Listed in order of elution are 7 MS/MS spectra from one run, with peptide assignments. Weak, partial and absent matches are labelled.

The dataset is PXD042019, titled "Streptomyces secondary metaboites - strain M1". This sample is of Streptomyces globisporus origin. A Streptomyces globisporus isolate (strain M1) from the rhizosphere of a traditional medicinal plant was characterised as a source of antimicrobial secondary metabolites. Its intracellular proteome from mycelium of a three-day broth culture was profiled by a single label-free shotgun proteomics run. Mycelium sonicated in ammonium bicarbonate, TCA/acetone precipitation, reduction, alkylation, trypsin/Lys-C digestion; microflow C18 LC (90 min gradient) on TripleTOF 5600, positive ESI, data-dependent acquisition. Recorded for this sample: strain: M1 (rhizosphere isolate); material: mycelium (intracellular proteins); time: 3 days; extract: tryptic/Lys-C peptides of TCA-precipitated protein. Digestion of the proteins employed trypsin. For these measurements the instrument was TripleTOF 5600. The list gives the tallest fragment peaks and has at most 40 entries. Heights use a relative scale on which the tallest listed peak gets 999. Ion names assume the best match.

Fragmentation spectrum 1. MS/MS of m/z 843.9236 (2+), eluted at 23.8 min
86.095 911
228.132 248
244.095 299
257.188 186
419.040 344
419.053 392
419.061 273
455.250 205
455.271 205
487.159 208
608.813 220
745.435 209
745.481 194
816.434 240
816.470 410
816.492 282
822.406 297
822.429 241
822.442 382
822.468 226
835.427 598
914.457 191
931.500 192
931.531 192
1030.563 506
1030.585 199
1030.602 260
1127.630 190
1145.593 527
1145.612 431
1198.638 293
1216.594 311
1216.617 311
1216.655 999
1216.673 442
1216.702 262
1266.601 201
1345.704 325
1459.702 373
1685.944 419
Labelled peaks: no assignments
Candidates: unidentified

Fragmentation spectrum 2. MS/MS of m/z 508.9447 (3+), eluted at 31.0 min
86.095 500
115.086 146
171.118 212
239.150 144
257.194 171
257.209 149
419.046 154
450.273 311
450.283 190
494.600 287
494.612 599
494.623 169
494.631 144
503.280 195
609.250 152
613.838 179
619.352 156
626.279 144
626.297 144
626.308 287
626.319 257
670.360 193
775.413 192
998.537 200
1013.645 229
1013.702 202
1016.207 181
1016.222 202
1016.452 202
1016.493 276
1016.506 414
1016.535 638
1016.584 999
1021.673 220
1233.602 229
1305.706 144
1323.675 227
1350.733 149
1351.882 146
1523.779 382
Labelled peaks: no assignments
Candidates: no peptide assigned

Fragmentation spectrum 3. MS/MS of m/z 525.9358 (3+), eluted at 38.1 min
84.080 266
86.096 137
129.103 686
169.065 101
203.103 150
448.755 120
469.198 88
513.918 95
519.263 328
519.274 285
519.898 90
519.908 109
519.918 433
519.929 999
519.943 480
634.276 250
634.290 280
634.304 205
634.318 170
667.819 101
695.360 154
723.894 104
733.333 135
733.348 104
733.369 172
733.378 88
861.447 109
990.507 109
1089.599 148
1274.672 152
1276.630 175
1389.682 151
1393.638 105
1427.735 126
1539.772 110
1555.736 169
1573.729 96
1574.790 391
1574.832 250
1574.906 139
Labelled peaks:
| m/z | ion |
|---|---|
| 519.263 | y4 |
| 634.290 | y5 |
| 733.369 | y6 |
| 861.447 | y7 |
| 990.507 | y8 |
| 1274.672 | y11 |
| 1389.682 | y12 |
| 695.360 | y12^2 |
| 469.198 | b5-H2O |
| 519.929 | precursor-H2O^3 |
| 84.080 | K-NH3 immonium |
Candidates:
  EGN[Deamidated]GKVEKVDTWGR (confidence 60%)
  EGNGKVEKVDTWGR via the M+1 peak (confidence 25%)
The extra dalton could be deamidation or an isotope peak.

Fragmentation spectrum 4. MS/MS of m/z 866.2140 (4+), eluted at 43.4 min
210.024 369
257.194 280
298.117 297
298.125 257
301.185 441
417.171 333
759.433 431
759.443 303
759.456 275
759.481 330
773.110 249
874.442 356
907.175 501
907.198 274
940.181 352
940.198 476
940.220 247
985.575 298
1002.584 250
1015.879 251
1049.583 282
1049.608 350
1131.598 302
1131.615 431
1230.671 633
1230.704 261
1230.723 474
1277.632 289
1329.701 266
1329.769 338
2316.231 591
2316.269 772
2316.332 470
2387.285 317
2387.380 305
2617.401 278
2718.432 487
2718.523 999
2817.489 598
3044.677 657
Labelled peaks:
| m/z | ion |
|---|---|
| 759.443 | y7 |
| 1002.584 | y9 |
| 1131.615 | y10 |
| 1230.671 | y11 |
| 1329.769 | y12 |
| 773.110 | y21^3 |
| 907.175 | y25^3 |
| 940.181 | y26^3 |
| 1015.879 | y29^3 |
| 1049.583 | y30^3 |
| 417.171 | b4 |
| 298.117 | b3-H2O |
Candidates:
  [Carbamyl]-GSQTGGIVTTEAPIHVSNVQLVVEKDGNKVVSR (confidence 30%)

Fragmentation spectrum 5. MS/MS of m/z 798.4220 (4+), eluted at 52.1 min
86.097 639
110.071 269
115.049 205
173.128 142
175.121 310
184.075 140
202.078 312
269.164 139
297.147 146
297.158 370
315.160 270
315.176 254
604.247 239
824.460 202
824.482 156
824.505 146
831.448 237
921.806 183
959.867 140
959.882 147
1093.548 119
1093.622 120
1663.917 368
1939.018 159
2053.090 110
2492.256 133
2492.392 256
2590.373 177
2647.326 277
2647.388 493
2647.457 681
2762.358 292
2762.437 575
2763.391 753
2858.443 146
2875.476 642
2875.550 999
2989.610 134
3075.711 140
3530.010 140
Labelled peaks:
| m/z | ion |
|---|---|
| 175.121 | y1 |
| 824.482 | y7 |
| 1663.917 | y15 |
| 831.448 | y23^3 |
| 2763.391 | y26 |
| 921.806 | y26^3 |
| 2989.610 | y28 |
| 115.049 | b1 |
| 315.160 | b3 |
| 184.075 | b2-H2O |
| 297.158 | b3-H2O |
| 2762.437 | b27-H2O |
| 86.097 | L/I immonium |
| 110.071 | H immonium |
Candidates:
  [Carbamyl]-ASLLDGVNAATLRSDVPAFRPGDTVNVHVR (confidence 30%)

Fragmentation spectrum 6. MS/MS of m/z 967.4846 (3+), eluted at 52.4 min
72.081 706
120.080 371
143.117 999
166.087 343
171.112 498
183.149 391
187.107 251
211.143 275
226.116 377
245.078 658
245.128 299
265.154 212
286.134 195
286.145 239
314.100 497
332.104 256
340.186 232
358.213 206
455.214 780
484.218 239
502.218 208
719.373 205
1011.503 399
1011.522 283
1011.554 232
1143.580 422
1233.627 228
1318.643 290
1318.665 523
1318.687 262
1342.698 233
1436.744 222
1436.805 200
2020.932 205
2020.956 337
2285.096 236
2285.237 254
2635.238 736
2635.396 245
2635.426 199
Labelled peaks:
| m/z | ion |
|---|---|
| 166.087 | y1 |
| 265.154 | y2 |
| 719.373 | y6 |
| 1143.580 | y19^2 |
| 171.112 | b2 |
| 286.145 | b3 |
| 502.218 | b5 |
| 1318.643 | b23^2 |
| 1318.665 | y11-NH3 |
| 143.117 | a2 |
| 340.186 | int. PIE |
| 358.213 | int. PFL |
| 455.214 | int. PIED |
| 72.081 | V immonium |
| 120.080 | F immonium |
Candidates:
  AVDESIPQPERDVEKPFLMPIEDVF (confidence 90%)
Elemental formula: C131H202N30O42S
Calculated monoisotopic mass: 2899.4314 Da
Mass error: +0.2 ppm
Share of listed intensity explained: 45%
Peptide ends: one end was not made by the enzyme

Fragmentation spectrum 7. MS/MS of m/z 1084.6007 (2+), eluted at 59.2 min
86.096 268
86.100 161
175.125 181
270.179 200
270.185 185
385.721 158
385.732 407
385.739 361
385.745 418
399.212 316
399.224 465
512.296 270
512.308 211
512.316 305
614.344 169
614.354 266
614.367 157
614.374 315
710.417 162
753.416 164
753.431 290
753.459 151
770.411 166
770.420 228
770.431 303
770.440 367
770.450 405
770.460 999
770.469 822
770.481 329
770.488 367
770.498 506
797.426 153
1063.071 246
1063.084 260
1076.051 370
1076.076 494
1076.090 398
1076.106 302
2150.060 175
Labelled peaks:
| m/z | ion |
|---|---|
| 770.460 | y7 |
| 270.179 | b2 |
| 399.224 | b3 |
| 512.308 | b4 |
| 753.431 | y7-NH3 |
| 770.411 | b6-H2O |
| 1076.076 | precursor-NH3^2 |
| 86.096 | L/I immonium |
Candidates:
  [Carbamyl]-LLELFEVIGPEDPRVTAAR (confidence 35%)